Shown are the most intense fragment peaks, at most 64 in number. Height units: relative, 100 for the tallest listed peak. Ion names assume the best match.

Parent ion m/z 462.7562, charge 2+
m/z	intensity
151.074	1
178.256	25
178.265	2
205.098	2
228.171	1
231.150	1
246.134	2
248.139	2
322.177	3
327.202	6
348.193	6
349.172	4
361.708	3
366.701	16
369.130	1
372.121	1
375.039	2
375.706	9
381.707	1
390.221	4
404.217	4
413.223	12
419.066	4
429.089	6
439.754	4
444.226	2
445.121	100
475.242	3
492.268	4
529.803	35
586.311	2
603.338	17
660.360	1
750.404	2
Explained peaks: 603.338 b6+, 366.701 b7-H2O++, 375.706 b7++, 404.217 b8++, 322.177 y3+, 475.242 b5+, 750.404 b7+, 586.311 b6-NH3+
Rank 1: RGFGGKFGV
Estimated probability: 99%
Mods: none
Precursor mass error: +0.1 ppm
Cleavages seen: 4 of 8
Source protein: Src substrate cortactin (CTTN, Q14247)
Location: 119-127
Order not fixed by the main ion series: R1-G5

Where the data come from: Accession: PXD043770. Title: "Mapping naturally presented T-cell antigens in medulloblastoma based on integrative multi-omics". Source species: Homo sapiens. Conditions of this sample: material: brain tumor tissue; clinical group: medulloblastoma; extract: HLA class I immunoprecipitation (W6/32). No protease step here; the peptides were measured undigested. The instrument in this experiment was Orbitrap Fusion Lumos; ions were fragmented by CID.